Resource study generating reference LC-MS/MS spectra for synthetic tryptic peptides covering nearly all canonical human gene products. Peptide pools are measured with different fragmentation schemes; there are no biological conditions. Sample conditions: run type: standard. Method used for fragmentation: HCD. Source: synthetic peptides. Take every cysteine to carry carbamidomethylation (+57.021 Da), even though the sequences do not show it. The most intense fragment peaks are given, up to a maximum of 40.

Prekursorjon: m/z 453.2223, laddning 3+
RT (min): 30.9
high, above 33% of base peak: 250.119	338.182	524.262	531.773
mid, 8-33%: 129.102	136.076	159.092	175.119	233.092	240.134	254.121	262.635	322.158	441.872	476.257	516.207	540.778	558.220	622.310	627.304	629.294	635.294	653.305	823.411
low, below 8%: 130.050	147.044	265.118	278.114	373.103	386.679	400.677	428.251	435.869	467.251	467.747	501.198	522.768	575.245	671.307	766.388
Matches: {"NYEKGLEWYR": "very strong, 99%"}
Modifications: none | Intensity explained: 75% | Backbone bonds with an ion: 9 of 9 | Observed mass: 1356.645 Da | Order not fixed by the main ion series: none
Peak labels: Y immonium = 136.08 | W immonium = 159.09 | y1 = 175.12 | a2 = 250.12 | y3-NH3(2+) = 254.12 | y3(2+) = 262.64 | b2 = 278.11 | y2 = 338.18 | EKGL internal = 428.25 | y7-H2O(2+) = 467.25 | y7-NH3(2+) = 467.75 | y7(2+) = 476.26 | y3 = 524.26 | y8-H2O(2+) = 531.77 | y8(2+) = 540.78 | b5-NH3 = 575.25 | y9(2+) = 622.31 | y4-H2O = 635.29 | y4 = 653.31 | y5 = 766.39 | y6 = 823.41